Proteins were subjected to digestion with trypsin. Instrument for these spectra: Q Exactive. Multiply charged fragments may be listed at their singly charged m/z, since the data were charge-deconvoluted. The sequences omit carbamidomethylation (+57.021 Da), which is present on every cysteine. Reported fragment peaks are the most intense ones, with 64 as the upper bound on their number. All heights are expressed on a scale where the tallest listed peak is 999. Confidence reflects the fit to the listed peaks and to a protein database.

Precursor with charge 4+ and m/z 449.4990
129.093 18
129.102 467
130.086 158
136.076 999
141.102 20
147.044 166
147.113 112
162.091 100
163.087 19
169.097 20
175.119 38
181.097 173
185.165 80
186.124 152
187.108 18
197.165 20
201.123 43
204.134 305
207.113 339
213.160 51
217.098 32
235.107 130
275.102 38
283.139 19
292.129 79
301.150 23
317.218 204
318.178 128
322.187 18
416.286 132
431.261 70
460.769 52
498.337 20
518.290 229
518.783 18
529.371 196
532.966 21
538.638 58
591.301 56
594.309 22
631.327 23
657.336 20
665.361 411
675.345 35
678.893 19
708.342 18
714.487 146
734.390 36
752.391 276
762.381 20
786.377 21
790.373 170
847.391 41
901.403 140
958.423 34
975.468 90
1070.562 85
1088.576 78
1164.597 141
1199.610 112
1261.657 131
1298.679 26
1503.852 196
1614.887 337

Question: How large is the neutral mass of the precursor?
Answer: A neutral mass of 1793.967 Da follows from (m/z − 1.00728) × 4.

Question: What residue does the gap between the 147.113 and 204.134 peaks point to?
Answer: The match is glycine (G): gap 57.021, residue mass 57.021.

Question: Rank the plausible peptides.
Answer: YQFLREEDGKLVLGK
Certainty: 99%

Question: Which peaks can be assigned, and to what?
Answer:
* 129.102 = y1-H2O
* 130.086 = y1-NH3
* 136.076 = Imm-Y
* 147.113 = y1
* 185.165 = int. LV-CO
* 186.124 = y2-H2O
* 187.108 = y2-NH3
* 204.134 = y2
* 213.160 = int. LV
* 275.102 = b2-NH3
* 292.129 = b2
* 301.150 = int. DGK
* 317.218 = y3
* 416.286 = y4
* 529.371 = y5
* 678.893 = y12 2+
* 714.487 = y7
* 1070.562 = y10-NH3
* 1503.852 = y13
* 1614.887 = y14-NH3